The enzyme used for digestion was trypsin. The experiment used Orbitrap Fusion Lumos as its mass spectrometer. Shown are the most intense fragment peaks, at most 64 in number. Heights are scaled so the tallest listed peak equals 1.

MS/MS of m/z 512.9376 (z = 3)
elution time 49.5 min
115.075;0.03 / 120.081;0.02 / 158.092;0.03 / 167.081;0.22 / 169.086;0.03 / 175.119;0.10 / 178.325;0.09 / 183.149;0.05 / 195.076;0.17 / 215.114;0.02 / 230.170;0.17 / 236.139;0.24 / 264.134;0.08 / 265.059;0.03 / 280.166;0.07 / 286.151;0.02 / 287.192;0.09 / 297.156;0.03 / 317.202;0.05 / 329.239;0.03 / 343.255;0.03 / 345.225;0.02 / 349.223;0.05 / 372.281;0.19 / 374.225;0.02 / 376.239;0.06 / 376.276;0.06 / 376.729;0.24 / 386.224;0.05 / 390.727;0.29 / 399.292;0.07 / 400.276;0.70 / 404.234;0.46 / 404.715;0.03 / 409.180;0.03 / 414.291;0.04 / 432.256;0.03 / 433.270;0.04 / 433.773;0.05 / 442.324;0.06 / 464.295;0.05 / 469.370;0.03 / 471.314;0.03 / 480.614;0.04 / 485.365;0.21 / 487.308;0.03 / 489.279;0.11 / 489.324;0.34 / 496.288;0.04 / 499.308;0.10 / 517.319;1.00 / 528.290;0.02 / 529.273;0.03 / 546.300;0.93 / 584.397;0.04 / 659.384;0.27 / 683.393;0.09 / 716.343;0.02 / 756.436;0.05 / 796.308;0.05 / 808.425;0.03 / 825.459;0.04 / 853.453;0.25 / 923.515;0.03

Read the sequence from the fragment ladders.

At charge 3+, a precursor m/z of 512.9376 gives a neutral mass of 1535.791 Da.

Reading the y ions from the C-terminus, with water plus a proton (19.018) as the start:
y1 175.119: +156.101 = R
y3 345.225: +170.106 = tentatively A + V, or G + L/I, order unknown
y4 432.256: +87.031 = S
y5 489.279: +57.023 = G
y6 546.300: +57.021 = G
y7 659.384: +113.084 = L/I
y8 756.436: +97.052 = P
MH+ exceeds the last y ion by 780.36, corresponding to a stretch that the mass alone does not identify

b series read N-terminus first; origin at a proton (1.007):
b1 317.202: +316.195 = S with the terminal +229.16
b2 404.234: +87.032 = S
b3 517.319: +113.085 = L/I

The complement of y 756.436 lies 264.05 from b 517.319: a stretch that the mass alone does not identify

Together the steps give [TMT6plex]-SSL[264.05]PLGGS[170.106]R, with each open stretch written as its mass. Any L could be I.

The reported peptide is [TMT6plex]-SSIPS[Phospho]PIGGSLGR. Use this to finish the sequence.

Gap 264.05 -> PS[Phospho] (264.051)
Gap 170.106 -> LG (170.106)
The whole peptide comes to 1535.791 Da, against 1535.791 measured.

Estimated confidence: very strong
Peak labels:
  175.119 y1 +R
  345.225 y3 +LG
  432.256 y4 +S
  489.279 y5 +G
  546.300 y6 +G
  659.384 y7 +I
  756.436 y8 +P
  317.202 b1 +[TMT6plex]-S
  404.234 b2 +S
  517.319 b3 +I
  158.092 y1-NH3
  215.114 y2-NH3
  236.139 y5-H2O^2+
  528.290 y6-H2O
  529.273 y6-NH3
  825.459 y9-H3PO4
  386.224 b2-H2O
  499.308 b3-H2O
  683.393 b5-H3PO4
  376.239 a2
  489.324 a3
  265.059 int(PS[Phospho])
  230.170 tag ion